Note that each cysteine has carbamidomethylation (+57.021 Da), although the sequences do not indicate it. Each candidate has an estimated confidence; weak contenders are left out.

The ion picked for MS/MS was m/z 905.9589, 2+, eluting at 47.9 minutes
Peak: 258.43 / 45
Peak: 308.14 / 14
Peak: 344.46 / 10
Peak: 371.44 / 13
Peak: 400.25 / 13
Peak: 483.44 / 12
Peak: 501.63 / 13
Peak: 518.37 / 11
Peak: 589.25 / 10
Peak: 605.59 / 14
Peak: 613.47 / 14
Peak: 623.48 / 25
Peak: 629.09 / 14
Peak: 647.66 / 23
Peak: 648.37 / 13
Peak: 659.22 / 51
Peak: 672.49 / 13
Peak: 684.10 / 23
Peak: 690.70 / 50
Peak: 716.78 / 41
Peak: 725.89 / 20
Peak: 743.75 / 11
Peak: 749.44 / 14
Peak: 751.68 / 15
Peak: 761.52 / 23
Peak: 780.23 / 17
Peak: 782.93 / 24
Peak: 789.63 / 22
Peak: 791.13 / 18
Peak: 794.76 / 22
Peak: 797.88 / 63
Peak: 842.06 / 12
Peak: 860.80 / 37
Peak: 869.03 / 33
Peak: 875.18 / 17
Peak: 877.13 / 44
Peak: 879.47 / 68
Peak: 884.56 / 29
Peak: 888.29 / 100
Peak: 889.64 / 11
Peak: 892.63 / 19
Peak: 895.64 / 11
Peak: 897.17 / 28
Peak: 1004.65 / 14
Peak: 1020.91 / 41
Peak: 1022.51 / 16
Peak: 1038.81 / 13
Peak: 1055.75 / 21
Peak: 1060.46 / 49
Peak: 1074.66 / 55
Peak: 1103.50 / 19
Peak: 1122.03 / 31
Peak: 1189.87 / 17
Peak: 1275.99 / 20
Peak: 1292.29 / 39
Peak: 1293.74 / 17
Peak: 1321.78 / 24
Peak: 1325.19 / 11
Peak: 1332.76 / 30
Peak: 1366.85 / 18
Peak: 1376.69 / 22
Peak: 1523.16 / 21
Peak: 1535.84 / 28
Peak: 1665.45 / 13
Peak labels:
258.43	y2-H2O
518.37	y4
690.70	y6
789.63	y7
860.80	y8
897.17	precursor-H2O++
1004.65	b10-H2O
1074.66	y10
1122.03	b11
1275.99	b13-H2O
1293.74	b13
1535.84	b15
Ranking: {"GVYCASVITAVTAQNTR": "confident"}
Modified residues: only the fixed ones
Molecular formula: C76H127N23O26S
Precursor error: -0.6 ppm
Share of listed intensity explained: 22%
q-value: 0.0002
Measured neutral mass: 1809.903 Da
Order taken from the database: G1-V7, I8-T9, T12-A13, Q14-N15, T16-R17

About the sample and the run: Species sampled: Arabidopsis thaliana. Sample conditions: material: plasma membrane fraction, GFP-trap co-immunoprecipitate. The protease here was trypsin. Run on LTQ Orbitrap Elite, fragmented with CID. MS2 resolution: low (0.5 m/z tolerance).